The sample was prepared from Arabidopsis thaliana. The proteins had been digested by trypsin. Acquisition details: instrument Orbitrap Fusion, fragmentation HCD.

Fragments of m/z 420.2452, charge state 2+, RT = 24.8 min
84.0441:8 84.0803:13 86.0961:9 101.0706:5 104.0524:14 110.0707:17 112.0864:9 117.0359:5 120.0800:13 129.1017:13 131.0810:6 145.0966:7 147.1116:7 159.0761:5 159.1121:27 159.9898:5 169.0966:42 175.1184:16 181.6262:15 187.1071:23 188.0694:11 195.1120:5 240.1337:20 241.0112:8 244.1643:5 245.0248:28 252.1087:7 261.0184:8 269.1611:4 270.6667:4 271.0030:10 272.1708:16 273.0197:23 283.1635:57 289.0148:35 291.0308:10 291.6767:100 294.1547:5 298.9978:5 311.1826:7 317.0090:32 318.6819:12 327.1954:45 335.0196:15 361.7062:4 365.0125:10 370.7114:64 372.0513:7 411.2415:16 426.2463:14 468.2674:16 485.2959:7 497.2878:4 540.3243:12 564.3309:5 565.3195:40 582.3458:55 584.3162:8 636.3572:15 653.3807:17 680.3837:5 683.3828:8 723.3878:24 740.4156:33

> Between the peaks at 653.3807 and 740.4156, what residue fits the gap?
Taking the difference yields 87.0349, in agreement with serine (S), residue mass 87.0320.

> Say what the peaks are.
175.1184 = y1 +R | 272.1708 = y2 +P | 485.2959 = y4 +GR | 582.3458 = y5 +P | 291.6767 = y5 2+ | 653.3807 = y6 +A | 327.1954 = y6 2+ | 740.4156 = y7 +S | 370.7114 = y7 2+ | 187.1071 = b2 +VS | 468.2674 = y4-NH3 | 565.3195 = y5-NH3 | 283.1635 = y5-NH3 2+ | 636.3572 = y6-NH3 | 318.6819 = y6-NH3 2+ | 723.3878 = y7-NH3 | 361.7062 = y7-H2O 2+ | 169.0966 = b2-H2O | 240.1337 = b3-H2O | 159.1121 = a2 | 411.2415 = p-H2O 2+ | 131.0810 = int SA-CO | 159.0761 = int SA | 311.1826 = int PGR | 112.0864 = imm(R-NH3)

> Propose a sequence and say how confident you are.
- VSAPGRPR [0.99]

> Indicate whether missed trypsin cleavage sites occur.
It has none.